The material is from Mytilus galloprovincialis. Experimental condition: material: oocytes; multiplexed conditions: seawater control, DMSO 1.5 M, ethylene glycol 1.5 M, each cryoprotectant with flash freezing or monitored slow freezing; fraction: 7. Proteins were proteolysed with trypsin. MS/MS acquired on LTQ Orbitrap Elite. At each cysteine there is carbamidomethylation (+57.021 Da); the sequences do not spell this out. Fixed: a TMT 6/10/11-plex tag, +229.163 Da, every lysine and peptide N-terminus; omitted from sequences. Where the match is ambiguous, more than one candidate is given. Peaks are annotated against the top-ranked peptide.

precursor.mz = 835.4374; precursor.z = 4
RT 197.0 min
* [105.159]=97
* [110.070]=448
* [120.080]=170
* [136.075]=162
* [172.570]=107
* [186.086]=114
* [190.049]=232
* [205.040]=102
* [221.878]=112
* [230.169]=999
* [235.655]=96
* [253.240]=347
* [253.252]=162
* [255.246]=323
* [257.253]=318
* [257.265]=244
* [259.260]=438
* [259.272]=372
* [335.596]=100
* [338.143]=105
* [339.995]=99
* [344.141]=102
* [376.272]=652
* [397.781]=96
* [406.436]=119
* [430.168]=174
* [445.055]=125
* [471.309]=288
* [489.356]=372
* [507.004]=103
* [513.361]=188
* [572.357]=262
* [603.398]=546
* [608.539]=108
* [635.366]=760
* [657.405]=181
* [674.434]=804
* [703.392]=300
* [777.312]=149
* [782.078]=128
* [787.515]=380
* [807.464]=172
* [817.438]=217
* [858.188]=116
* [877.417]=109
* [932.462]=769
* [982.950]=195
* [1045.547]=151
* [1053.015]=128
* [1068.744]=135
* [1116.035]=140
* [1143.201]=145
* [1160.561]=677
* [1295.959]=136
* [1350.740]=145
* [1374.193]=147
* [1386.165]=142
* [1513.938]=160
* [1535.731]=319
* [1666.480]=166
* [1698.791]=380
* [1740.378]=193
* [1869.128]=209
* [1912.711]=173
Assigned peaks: 376.272 [y1], 489.356 [y2], 603.398 [y3], 674.434 [y4], 787.515 [y5], 471.309 [b3], 572.357 [b4], 703.392 [b5], 817.438 [b6], 932.462 [b7], 1045.547 [b8], 1160.561 [b9], 982.950 [b15^2+], 657.405 [y4-17], 186.086 [int. GQ], 338.143 [int. HEA], 344.141 [int. DID], 430.168 [int. EYH], 110.070 [immonium H], 120.080 [immonium F], 136.075 [immonium Y], 230.169 [tag ion]
Suggested sequence: AGLTMNDIDVFEYHEAFAGQILANLK (confident)
Chemical formula: C146[13C]8H238N34[15N]2O44S; Precursor mass error: -6.5 ppm; Cleavages seen: 13 of 25; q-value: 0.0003; Source protein: acetyl-CoA C-acyltransferase (MGAL_10B049419, A0A8B6C1E9); Measured neutral mass: 3337.720 Da